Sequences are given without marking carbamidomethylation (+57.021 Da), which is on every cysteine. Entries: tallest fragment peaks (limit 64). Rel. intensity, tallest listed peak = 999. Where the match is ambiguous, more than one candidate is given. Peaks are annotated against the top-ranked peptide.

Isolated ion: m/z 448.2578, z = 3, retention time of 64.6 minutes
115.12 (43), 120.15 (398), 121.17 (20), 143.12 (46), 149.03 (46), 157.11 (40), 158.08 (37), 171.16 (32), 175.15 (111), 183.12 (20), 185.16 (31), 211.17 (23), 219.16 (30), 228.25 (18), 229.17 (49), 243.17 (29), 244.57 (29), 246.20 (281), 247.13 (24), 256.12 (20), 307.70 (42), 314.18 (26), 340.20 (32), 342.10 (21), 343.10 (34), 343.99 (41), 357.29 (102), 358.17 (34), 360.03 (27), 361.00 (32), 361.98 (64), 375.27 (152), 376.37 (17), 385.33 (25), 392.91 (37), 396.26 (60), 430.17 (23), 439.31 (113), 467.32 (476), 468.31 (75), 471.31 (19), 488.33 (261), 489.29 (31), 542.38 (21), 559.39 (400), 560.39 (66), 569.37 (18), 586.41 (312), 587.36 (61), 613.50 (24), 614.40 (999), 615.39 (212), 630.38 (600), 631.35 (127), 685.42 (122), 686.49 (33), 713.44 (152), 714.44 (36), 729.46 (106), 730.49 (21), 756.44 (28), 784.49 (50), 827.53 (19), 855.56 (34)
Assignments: imm F = 120.15 | y1-H2O = 157.11 | y1 = 175.15 | b2-NH3 = 211.17 | y2-NH3 = 229.17 | y2 = 246.20 | b7 2+ or y3-H2O = 357.29 | y3 = 375.27 | y3 13C = 376.37 | b8 2+ = 392.91 | b4 = 396.26 | b5 = 467.32 | b5 13C = 468.31 | y4 = 488.33 | y4 13C = 489.29 | y5 = 559.39 | y5 13C = 560.39 | b6 = 614.40 | b6 13C = 615.39 | y6 = 630.38 | y6 13C = 631.35 | a7 = 685.42 | b7 = 713.44 | b7 13C = 714.44 | y7 = 729.46 | y7 13C = 730.49 | b8 = 784.49 | b9 = 855.56
Ranking:
1) RAPAAFVAALEAR: high
Chemical formula: C60H99N19O16
Explained intensity: 77%
Backbone bonds with an ion: 9 of 12
Stretches of unproven order: R1-A4

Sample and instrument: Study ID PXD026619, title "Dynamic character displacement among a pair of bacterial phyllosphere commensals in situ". Species in the dataset: Rhizobium sp. Leaf68 and Sphingomonas sp. Leaf257. Digested with trypsin. Instrument: Orbitrap Fusion; fragmentation: HCD. Fragment masses are of low resolution, good to about 0.5 m/z.